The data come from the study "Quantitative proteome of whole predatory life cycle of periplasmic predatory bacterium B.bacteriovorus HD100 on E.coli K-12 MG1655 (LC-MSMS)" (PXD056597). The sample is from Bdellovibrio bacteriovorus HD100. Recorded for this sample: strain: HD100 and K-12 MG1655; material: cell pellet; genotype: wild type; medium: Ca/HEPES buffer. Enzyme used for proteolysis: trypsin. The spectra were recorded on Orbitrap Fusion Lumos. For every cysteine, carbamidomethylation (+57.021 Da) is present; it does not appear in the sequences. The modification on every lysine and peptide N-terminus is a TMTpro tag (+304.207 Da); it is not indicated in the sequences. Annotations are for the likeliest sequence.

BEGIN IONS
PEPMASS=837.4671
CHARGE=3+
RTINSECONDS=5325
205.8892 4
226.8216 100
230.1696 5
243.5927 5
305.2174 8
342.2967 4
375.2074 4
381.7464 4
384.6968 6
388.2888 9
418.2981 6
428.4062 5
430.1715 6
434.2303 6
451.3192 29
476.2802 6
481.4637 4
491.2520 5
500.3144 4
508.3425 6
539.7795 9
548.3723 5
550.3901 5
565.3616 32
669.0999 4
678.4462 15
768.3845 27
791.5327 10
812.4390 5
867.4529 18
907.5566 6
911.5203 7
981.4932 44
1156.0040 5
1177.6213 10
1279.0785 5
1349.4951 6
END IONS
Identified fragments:
- int. WQD, 430.1715
- y1, 451.3192
- b2, 476.2802
- y2, 565.3616
- y3, 678.4462
- b4, 768.3845
- y4, 791.5327
- b5, 867.4529
- b6, 981.4932
- b8, 1177.6213
Peptide: GNYEVNPVLWQDLLNK, 99%
Mods: only the fixed ones; Chemical formula: C103[13C]14H182N24[15N]4O32; Precursor mass error: -1.2 ppm; Matched intensity: 45%; Protein: Putative soluble lytic transglycosylase (mltE, Q6MNV6); Observed mass: 2509.379 Da; Order taken from the database: G1-N2, Y3-E4, P7-V8, L9-D12